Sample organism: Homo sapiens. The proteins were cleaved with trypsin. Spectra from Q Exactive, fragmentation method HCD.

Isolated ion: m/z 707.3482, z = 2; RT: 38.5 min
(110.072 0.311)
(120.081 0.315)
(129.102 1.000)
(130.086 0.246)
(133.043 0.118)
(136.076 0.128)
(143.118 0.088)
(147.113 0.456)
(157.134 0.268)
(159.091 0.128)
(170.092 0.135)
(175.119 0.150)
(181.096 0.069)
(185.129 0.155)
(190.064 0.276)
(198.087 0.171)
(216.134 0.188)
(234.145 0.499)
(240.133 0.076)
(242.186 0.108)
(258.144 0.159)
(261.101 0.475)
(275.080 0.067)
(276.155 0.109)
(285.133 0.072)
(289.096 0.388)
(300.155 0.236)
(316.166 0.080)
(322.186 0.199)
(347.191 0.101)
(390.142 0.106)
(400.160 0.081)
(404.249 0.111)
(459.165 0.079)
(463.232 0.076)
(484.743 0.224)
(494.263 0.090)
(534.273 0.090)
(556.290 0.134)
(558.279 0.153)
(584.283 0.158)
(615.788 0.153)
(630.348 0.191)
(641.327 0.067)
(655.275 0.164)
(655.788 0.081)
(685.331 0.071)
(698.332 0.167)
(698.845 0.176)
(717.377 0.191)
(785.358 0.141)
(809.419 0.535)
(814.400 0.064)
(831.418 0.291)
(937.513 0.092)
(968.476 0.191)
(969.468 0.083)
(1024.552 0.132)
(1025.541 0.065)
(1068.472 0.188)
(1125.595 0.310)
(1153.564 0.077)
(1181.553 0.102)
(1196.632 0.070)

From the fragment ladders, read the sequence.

The precursor is at m/z 707.3482, its charge is 2+, and its neutral mass is 1412.682 Da.

In the y series, reading runs from the C-terminus and begins at water plus a proton (19.018):
y1 147.113: +128.095 = K
y2 276.155: +129.042 = E
y3 347.191: +71.036 = A
y4 494.263: +147.072 = F
y5 641.327: +147.064 = F
y7 809.419: +168.092 = perhaps A + P (order unknown)
y8 937.513: +128.094 = K
y9 1024.552: +87.039 = S
y10 1125.595: +101.043 = T
y11 1196.632: +71.037 = A
Interval from the last y ion to the full peptide (MH+): 217.06 = C(+57.02) with the terminal +57.02

The b series is read from the N-terminus and starts from a proton (1.007):
b2 289.096: +288.089 = perhaps C(+57.02) + Q (order unknown)
b3 390.142: +101.046 = T

The steps fix [Carbamidomethyl]-C[Carbamidomethyl]ATSK(168.092 Da)FFAEK, where a mass stands for residues that they leave open.

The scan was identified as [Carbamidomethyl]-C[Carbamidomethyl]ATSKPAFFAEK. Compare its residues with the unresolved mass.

168.092 = PA (calculated 168.090)
Calculated mass 1412.676 Da; observed 1412.682 Da.

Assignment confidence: 0.90
Fragment annotation: 129.102: y1-H2O; 809.419: y7; 261.101: a2; 147.113: y1; 289.096: b2; 120.081: imm. F; 1125.595: y10; 190.064: a1; 130.086: y1-NH3; 698.332: p-H2O²⁺; 258.144: y2-H2O; 1024.552: y9; 133.043: imm. C(cam); 276.155: y2; 390.142: b3; 347.191: y3; 937.513: y8; 534.273: internal PAFFA; 494.263: y4; 316.166: internal PAF; 459.165: b4-H2O; 463.232: internal PAFF; 1196.632: y11; 641.327: y5